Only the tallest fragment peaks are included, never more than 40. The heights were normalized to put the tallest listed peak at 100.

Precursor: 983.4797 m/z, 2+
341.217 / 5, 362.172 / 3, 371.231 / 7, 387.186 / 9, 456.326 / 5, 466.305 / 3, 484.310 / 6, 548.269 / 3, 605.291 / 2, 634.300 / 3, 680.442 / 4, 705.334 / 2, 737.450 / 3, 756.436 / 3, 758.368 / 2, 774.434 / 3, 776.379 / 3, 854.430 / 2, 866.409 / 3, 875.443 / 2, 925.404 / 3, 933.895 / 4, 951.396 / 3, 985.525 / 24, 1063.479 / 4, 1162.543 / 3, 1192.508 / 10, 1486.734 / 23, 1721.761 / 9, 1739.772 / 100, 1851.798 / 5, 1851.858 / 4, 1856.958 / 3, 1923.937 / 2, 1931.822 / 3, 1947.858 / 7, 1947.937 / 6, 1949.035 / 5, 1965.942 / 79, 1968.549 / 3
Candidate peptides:
1) LIPYTSVGDFDWC(cam)APPK (fairly high)
Molecular formula: C92H132N20O26S
Theoretical neutral mass: 1964.9342 Da
Precursor error: +5.4 ppm
Explained intensity: 59%
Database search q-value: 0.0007
Source protein: Structural maintenance of chromosomes flexible hinge domain-containing protein 1 (Smchd1, Q6P5D8)
Species: Mus musculus
Neutral mass: 1964.945 Da
Ions assigned:
341.217 / 5 = y3, 362.172 / 3 = int(PYT), 371.231 / 7 = n/a, 387.186 / 9 = n/a, 456.326 / 5 = n/a, 466.305 / 3 = n/a, 484.310 / 6 = n/a, 548.269 / 3 = int(PYTSV), 605.291 / 2 = int(PYTSVG), 634.300 / 3 = n/a, 680.442 / 4 = n/a, 705.334 / 2 = n/a, 737.450 / 3 = n/a, 756.436 / 3 = b7-H2O, 758.368 / 2 = y6, 774.434 / 3 = b7, 776.379 / 3 = n/a, 854.430 / 2 = n/a, 866.409 / 3 = n/a, 875.443 / 2 = n/a, 925.404 / 3 = n/a, 933.895 / 4 = n/a, 951.396 / 3 = n/a, 985.525 / 24 = n/a, 1063.479 / 4 = n/a, 1162.543 / 3 = n/a, 1192.508 / 10 = y10, 1486.734 / 23 = n/a, 1721.761 / 9 = y15-H2O, 1739.772 / 100 = y15, 1851.798 / 5 = n/a, 1851.858 / 4 = n/a, 1856.958 / 3 = n/a, 1923.937 / 2 = n/a, 1931.822 / 3 = n/a, 1947.858 / 7 = n/a, 1947.937 / 6 = n/a, 1949.035 / 5 = n/a, 1965.942 / 79 = precursor, 1968.549 / 3 = n/a

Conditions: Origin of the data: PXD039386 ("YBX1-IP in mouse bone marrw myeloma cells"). The material is from Mus musculus. enzyme=trypsin. Fragment spectra were generated by CID and measured on Q Exactive HF.